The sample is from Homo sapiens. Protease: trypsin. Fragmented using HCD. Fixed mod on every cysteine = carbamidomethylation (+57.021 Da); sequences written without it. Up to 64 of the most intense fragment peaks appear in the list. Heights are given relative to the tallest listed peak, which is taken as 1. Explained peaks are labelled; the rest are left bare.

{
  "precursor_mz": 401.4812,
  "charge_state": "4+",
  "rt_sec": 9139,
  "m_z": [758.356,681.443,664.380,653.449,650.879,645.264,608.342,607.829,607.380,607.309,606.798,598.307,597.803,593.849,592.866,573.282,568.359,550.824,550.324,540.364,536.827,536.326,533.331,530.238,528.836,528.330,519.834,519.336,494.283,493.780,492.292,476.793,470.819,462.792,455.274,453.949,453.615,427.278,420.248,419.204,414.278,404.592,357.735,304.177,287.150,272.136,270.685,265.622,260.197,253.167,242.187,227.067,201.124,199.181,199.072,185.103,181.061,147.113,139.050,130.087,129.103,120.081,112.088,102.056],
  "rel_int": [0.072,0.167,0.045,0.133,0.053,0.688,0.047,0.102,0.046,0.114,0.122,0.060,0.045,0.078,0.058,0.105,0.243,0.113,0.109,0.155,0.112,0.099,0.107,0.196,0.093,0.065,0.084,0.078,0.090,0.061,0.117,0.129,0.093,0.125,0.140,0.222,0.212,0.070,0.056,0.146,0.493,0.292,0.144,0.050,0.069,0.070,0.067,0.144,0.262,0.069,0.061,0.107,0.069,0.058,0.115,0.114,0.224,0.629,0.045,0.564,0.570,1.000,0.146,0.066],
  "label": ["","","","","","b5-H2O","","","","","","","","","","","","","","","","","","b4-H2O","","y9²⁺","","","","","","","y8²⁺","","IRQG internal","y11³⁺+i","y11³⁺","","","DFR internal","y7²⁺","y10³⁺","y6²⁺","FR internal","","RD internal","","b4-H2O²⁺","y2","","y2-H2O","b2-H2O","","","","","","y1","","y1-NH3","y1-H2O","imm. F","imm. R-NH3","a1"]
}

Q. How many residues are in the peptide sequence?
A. 13 residues long.

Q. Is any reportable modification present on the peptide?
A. Negative.

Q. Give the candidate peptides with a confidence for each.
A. EDFRDLIRQGILK
Probability: 99%

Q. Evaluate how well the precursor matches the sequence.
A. The error is +4.2 ppm, given a calculated m/z of 401.4795.

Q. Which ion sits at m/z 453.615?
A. m/z 453.615 corresponds to y11³⁺, i.e. the last 11 residues (FRDLIRQGILK), charge 3+.

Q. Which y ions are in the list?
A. y1, y2, y6, y7, y8, y9, y10 and y11.

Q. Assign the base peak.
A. Identity of m/z 120.081: imm. F - the immonium ion of phenylalanine.